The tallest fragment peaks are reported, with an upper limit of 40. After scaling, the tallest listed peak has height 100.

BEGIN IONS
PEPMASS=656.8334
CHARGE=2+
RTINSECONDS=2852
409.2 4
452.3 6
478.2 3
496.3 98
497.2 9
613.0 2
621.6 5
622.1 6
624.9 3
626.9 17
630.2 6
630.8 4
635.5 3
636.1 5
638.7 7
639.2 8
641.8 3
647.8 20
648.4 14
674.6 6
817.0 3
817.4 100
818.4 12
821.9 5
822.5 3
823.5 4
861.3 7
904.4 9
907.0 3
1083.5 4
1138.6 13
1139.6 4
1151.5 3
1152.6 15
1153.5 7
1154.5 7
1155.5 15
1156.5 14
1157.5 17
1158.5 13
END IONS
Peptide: [+304.2071]-FSYDSPHR - 0.95
Mods: a TMTpro tag on the N-terminus
Calculated monoisotopic mass: 1311.6532 Da
Matched intensity: 59%
Bonds covered: 4 of 7
Source protein: DUF676 domain-containing protein (KY5_3666, A0A291QB45)
Location: 173-180
Protein's organism: Streptomyces formicae
Residues whose order the peaks leave open: S2-D4, P6-H7
Identified fragments: 817.4: b4, 496.3: y4, 647.8: parent-H2O²⁺, 1138.6: b7, 818.4: b4 M+1, 497.2: y4 M+1, 904.4: b5, 861.3: y7, 452.3: b1, 1139.6: b7 M+1, 409.2: y3, 478.2: y4-H2O

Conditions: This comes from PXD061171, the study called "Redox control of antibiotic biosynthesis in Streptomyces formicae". The biological material was derived from Streptomyces formicae. Experimental condition: material: whole-cell biomass; medium: SFM agar; time: 5 days growth. Peptides were produced with trypsin as the protease. The mass spectrometer used was Orbitrap Eclipse, with CID as the fragmentation method. Fragment masses are of low resolution, good to about 0.5 m/z.